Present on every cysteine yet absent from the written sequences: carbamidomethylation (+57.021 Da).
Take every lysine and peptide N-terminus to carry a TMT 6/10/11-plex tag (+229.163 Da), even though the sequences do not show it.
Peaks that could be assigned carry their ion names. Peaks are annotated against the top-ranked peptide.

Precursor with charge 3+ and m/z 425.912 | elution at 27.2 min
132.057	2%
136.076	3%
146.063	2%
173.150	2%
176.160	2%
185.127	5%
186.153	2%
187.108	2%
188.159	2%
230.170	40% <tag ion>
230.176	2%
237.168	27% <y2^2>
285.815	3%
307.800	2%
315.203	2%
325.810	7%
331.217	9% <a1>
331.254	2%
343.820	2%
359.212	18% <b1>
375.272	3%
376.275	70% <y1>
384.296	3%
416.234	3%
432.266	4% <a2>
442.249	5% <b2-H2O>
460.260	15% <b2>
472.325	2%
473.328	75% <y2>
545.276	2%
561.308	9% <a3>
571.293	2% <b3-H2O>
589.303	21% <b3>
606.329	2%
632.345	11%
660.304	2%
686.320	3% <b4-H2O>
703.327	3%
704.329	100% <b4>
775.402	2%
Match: ETEDVPK, confident
PTMs: only the fixed ones; Monoisotopic mass: 1274.7124 Da; Source protein: mRNA cap guanine-N(7) methyltransferase (RNMT, O43148); Residues: 108-114; Taxon: Homo sapiens

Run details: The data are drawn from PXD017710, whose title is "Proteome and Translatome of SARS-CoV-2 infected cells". The material is from Homo sapiens. Conditions of this sample: run type: fraction series; material: cells; fraction: 1. Proteolytic enzyme: trypsin. Instrument and fragmentation method: Q Exactive HF, HCD.